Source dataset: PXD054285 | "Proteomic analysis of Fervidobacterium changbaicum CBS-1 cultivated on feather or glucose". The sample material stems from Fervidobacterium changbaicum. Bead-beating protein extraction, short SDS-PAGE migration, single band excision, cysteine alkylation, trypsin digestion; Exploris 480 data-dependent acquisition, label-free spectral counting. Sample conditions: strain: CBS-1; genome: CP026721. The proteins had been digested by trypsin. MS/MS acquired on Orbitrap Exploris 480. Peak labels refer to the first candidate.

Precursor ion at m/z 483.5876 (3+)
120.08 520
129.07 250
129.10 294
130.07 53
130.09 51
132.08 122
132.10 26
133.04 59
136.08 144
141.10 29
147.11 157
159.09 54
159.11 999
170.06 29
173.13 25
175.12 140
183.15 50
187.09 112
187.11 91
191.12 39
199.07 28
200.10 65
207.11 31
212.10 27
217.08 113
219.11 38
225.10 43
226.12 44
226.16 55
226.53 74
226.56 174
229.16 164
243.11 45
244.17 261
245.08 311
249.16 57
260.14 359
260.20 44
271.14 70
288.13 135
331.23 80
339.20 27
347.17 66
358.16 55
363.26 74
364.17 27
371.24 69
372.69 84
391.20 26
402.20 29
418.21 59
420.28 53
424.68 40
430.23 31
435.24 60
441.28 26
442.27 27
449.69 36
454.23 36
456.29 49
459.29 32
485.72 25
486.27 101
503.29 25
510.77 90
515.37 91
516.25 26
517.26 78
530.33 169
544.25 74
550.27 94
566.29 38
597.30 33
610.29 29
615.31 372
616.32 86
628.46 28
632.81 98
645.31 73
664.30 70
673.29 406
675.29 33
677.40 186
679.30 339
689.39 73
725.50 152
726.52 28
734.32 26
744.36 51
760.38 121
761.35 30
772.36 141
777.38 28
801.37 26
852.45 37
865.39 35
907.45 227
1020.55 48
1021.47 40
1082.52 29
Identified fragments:
* 120.08 = imm. F
* 129.10 = y1-H2O
* 130.09 = y1-NH3
* 147.11 = y1
* 260.20 = y2
* 331.23 = y3
* 339.20 = y6++
* 441.28 = y4-H2O
* 442.27 = y4-NH3
* 459.29 = y4
* 516.25 = a6
* 530.33 = y5
* 544.25 = b6
* 673.29 = b7
* 677.40 = y6
* 744.36 = a8
* 772.36 = b8
ID: GGGRSEEVFAQALK
Match probability: 0.99
Alternatives: -
Share of listed intensity explained: 23%
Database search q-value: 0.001
From protein: Aldo/keto reductase (CBS1_06085, A0ABX5QT99)